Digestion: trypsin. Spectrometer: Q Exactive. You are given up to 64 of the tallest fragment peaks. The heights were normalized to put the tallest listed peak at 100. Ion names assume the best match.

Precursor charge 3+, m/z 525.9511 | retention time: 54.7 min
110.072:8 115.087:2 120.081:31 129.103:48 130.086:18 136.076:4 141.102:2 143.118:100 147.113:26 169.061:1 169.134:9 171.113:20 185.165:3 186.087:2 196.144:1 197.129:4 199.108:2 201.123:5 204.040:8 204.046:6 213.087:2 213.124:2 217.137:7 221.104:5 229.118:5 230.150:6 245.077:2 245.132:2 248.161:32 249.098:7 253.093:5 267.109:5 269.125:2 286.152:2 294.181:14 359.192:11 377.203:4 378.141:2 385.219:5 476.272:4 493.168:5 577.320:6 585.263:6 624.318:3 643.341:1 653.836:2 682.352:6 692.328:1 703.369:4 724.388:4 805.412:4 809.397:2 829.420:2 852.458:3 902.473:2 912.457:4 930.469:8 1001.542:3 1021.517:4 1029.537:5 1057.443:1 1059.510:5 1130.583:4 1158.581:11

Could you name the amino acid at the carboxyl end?
Lysine, i.e. K.

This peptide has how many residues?
The peptide has 14 residues.

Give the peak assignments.
147.113: y1 +K
248.161: y2 +T
377.203: y3 +E
476.272: y4 +V
577.320: y5 +T
724.388: y6 +F
1021.517: y9 +PAE
653.836: y11(2+) +ER
703.369: y12(2+) +V
171.113: b2 +GL
852.458: b8
129.103: y1-18
130.086: y1-17
230.150: y2-18
359.192: y3-18
143.118: a2
201.123: int TV
229.118: int VE
286.152: int ER
385.219: int VER
120.081: Imm-F

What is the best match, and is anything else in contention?
* GLVERPAEFTVETK - 0.99